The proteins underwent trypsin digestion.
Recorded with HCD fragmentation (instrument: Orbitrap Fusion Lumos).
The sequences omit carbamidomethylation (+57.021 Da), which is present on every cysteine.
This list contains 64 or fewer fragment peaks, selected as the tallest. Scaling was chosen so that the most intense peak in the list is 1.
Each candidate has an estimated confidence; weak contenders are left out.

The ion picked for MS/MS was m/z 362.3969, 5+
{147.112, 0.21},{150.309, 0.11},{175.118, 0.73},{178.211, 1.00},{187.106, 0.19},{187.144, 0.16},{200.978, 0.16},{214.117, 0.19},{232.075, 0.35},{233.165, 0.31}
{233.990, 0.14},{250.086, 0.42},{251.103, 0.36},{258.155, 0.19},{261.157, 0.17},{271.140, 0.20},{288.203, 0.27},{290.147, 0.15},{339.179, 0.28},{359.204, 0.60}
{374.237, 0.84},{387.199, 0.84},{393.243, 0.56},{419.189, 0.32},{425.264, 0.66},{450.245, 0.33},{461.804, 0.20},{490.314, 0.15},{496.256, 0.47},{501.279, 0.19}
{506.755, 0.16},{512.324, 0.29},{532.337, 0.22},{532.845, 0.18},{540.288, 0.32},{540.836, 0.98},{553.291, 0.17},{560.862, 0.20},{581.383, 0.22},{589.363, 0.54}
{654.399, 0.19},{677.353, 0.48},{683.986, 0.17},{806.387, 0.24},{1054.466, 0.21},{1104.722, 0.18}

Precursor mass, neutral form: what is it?
1806.948 Da, found by subtracting 1.00728 from the m/z and multiplying the difference by 5.

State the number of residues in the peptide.
The peptide has 13 residues.

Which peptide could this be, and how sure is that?
RTELFLK(gg)EHDHLR
Estimated confidence: near certain, 99%

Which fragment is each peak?
* 175.12 = y1
* 258.16 = b2
* 288.20 = y2
* 339.18 = y5 2+
* 359.20 = a3
* 387.20 = b3
* 425.26 = y3
* 540.29 = y4
* 677.35 = y5
* 806.39 = y6

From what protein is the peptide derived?
Golgi SNAP receptor complex member 1 (GOSR1, O95249), residues 159 to 171.

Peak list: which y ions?
y1, y2, y3, y4, y5 and y6.

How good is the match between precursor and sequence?
Calculation gives m/z 362.3971, hence an error of -0.4 ppm.

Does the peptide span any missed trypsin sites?
1 found, after R1.